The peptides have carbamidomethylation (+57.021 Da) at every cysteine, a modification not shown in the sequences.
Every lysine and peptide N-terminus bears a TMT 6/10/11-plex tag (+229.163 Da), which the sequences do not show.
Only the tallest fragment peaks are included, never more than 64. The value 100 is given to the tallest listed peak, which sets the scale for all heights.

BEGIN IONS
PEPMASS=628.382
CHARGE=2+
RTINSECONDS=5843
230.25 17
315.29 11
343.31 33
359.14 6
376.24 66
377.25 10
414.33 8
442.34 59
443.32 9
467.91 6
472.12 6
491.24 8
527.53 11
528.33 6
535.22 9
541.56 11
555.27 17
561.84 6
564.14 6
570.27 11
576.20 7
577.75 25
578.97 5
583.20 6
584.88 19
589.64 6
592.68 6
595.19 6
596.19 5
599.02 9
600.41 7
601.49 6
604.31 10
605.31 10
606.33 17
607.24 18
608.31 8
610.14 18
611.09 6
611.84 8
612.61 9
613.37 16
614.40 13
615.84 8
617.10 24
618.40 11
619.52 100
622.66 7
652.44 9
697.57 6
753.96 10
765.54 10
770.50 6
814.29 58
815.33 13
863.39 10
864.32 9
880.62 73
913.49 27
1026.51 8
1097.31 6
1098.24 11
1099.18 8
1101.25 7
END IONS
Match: LVPLLDSNR, probability 99%
Formula: C53[13C]4H99N14[15N]O16
Theoretical neutral mass: 1254.7499 Da
Matched intensity: 52%
Bond coverage: 5 of 8
Protein match: NAD(+) hydrolase SARM1 (SARM1, Q6SZW1)
Order taken from the database: P3-L4, S7-R9
Ion assignments: precursor-H2O++ 619.52, b6 880.62, y3 376.24, b2 442.34, y7 814.29, b1 343.31, y8 913.49, y7 iso1 815.33, a1 315.29, y5 604.31, b5 765.54, y3 iso1 377.25, b4 652.44, b2 iso1 443.32, a2 414.33, y4 491.24

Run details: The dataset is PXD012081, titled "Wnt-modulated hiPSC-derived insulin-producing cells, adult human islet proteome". Derived from Homo sapiens. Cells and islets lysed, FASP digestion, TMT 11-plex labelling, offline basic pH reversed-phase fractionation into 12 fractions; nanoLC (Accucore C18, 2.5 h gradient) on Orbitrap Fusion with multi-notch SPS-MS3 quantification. Recorded for this sample: run type: fraction series; material: hiPSC-derived pancreatic endocrine cells and adult pancreatic islets (mixed in TMT pool); extract: basic pH reversed-phase peptide fraction. Cleavage enzyme: trypsin. Which instrument and fragmentation? Orbitrap Fusion and CID. Low-resolution MS/MS; allow 0.5 m/z on fragment masses.